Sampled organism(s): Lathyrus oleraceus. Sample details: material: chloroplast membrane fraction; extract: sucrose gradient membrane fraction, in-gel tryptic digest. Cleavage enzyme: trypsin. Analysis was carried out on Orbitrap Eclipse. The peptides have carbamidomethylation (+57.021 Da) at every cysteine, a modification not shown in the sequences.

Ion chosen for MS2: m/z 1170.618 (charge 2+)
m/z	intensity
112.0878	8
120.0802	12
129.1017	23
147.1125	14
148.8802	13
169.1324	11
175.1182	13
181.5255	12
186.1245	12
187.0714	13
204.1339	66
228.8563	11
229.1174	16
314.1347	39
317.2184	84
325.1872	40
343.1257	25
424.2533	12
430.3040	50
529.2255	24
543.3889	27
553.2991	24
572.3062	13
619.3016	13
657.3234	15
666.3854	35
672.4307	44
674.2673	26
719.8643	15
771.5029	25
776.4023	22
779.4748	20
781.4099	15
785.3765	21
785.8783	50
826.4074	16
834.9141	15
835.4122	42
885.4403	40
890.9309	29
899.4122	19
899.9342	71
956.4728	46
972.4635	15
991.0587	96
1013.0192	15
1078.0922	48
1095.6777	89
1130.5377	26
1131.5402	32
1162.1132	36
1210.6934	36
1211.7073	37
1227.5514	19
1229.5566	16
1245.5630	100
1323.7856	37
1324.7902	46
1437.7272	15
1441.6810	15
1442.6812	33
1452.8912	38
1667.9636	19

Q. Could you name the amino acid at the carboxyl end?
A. Lysine, symbol K.

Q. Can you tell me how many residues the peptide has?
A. 22 residues long.

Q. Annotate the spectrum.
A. y1-H2O = 129.1017, y1 = 147.1125, y2-H2O = 186.1245, b2 = 187.0714, y2 = 204.1339, internal-LD = 229.1174, internal-PTD = 314.1347, y3 = 317.2184, internal-PVQ = 325.1872, b4-H2O = 343.1257, internal-PVQV = 424.2533, y4 = 430.3040, internal-PTDSQ = 529.2255, y5 = 543.3889, internal-PVQVE = 553.2991, internal-PTDSQK = 657.3234, internal-PVQVEL = 666.3854, y6 = 672.4307, b7 = 674.2673, y7 = 771.5029, b15++ = 785.3765, b16-NH3++ = 826.4074, b16++ = 834.9141, b17-NH3++ = 890.9309, b17++ = 899.4122, y10 = 1095.6777, b11 = 1130.5377, b11 isotope = 1131.5402, parent-NH3++ = 1162.1132, y11 = 1210.6934, y11 isotope = 1211.7073, b12-H2O = 1227.5514, b12 = 1245.5630, y12 = 1323.7856, y12 isotope = 1324.7902, b14 = 1441.6810

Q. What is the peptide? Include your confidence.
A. ADSSPTDSQKLDPVQVELLLGK
Estimated probability: 0.99

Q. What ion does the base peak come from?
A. m/z 1245.5630 is due to b12, that is, the first 12 residues (ADSSPTDSQKLD), charge 1+.

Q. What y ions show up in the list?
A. y1, y2, y3, y4, y5, y6, y7, y10, y11 and y12.

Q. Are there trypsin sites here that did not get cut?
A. Yes, 1; the enzyme did not cut after K10.